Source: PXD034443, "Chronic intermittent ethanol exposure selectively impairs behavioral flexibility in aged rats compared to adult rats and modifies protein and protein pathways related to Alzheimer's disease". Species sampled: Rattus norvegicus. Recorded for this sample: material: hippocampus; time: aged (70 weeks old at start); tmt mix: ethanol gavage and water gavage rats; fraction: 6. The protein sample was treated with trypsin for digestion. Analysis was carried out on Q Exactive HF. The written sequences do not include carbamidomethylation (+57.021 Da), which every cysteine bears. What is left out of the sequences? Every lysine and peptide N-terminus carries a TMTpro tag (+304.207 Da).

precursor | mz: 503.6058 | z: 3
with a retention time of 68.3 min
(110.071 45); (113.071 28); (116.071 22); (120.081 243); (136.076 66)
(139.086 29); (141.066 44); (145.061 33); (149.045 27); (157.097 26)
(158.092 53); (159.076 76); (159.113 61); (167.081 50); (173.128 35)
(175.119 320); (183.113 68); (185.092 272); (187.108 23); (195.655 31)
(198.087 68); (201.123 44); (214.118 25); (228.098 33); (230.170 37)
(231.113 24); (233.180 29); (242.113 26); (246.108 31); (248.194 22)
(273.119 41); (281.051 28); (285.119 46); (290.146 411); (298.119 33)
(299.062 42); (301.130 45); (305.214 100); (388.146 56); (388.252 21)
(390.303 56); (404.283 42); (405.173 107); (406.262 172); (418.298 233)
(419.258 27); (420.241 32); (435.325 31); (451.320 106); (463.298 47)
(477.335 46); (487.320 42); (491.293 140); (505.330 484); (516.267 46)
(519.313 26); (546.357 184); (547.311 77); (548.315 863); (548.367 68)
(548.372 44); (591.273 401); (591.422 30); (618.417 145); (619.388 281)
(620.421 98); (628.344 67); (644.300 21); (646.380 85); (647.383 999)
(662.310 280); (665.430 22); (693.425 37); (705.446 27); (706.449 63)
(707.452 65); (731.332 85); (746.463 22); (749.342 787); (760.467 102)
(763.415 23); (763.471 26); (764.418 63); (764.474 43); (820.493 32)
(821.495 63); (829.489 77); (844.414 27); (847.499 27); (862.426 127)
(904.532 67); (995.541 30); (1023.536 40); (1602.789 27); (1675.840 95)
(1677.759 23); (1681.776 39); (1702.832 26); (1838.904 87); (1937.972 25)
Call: WGVISASVDDR (prob. 99%)
Modifications: only the fixed ones
Formula: C60[13C]7H106N16[15N]2O21
Calculated mass: 1507.7955 Da
Precursor mass error: +0.0 ppm
Matched intensity: 57%
Cleavages seen: 9 of 10
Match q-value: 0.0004
From protein: Glutamate--cysteine ligase catalytic subunit (Gclc, P19468)
Peak assignments: {"y1 +R": 175.12, "y2 +D": 290.15, "y3 +D": 405.17, "y5 +SV": 591.27, "y6 +A": 662.31, "y7 +S": 749.34, "y8 +I": 862.43, "b1 +W": 491.29, "b2 +G": 548.32, "b3 +V": 647.38, "b4 +I": 760.47, "b5 +S": 847.50, "y1-NH3": 158.09, "y2-NH3": 273.12, "y3-NH3": 388.15, "y6-H2O": 644.30, "y7-H2O": 731.33, "y8-H2O": 844.41, "b5-H2O": 829.49, "a1": 463.30, "a3": 619.39, "SA-H2O internal": 141.07, "GV internal": 157.10, "SA internal": 159.08, "SV-CO internal": 159.11, "IS-CO internal": 173.13, "IS-H2O internal": 183.11, "SV internal": 187.11, "IS internal": 201.12, "SAS-H2O internal": 228.10, "SAS internal": 246.11, "tag ion": 305.21}